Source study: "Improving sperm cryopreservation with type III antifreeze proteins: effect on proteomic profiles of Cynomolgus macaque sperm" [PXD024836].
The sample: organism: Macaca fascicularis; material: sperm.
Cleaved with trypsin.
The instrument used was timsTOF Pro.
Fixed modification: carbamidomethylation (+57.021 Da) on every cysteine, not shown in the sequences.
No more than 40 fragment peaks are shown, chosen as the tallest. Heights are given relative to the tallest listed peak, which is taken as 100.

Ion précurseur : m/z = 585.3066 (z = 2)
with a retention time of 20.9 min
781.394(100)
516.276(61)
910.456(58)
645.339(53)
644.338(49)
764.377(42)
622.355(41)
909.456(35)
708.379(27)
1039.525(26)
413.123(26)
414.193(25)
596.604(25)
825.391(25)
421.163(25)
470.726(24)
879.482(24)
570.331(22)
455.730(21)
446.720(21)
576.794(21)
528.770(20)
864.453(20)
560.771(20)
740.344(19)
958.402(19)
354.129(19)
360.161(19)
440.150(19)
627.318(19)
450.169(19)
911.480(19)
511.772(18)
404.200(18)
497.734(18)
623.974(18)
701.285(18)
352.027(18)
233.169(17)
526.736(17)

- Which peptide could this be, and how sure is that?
  FIQHQGNLGR - near certain, 99%

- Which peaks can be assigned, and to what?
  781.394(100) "y7"
516.276(61) "y5"
910.456(58) "unassigned"
645.339(53) "unassigned"
644.338(49) "y6"
764.377(42) "y7-NH3"
622.355(41) "unassigned"
909.456(35) "y8"
708.379(27) "unassigned"
1039.525(26) "unassigned"
413.123(26) "unassigned"
414.193(25) "unassigned"
596.604(25) "unassigned"
825.391(25) "b7"
421.163(25) "unassigned"
470.726(24) "unassigned"
879.482(24) "unassigned"
570.331(22) "unassigned"
455.730(21) "unassigned"
446.720(21) "y8-NH3²⁺"
576.794(21) "precursor-NH3²⁺"
528.770(20) "unassigned"
864.453(20) "unassigned"
560.771(20) "unassigned"
740.344(19) "unassigned"
958.402(19) "unassigned"
354.129(19) "unassigned"
360.161(19) "unassigned"
440.150(19) "unassigned"
627.318(19) "y6-NH3"
450.169(19) "unassigned"
911.480(19) "unassigned"
511.772(18) "y9²⁺"
404.200(18) "b7-H2O²⁺"
497.734(18) "unassigned"
623.974(18) "unassigned"
701.285(18) "unassigned"
352.027(18) "unassigned"
233.169(17) "unassigned"
526.736(17) "unassigned"

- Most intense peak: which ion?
  The peak at m/z 781.394 belongs to y7, i.e. the last 7 residues (HQGNLGR), charge 1+.

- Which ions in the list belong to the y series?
  y5, y6, y7, y8 and y9.

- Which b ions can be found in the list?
  b7.

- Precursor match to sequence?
  Computed m/z 585.3123, giving -9.8 ppm error.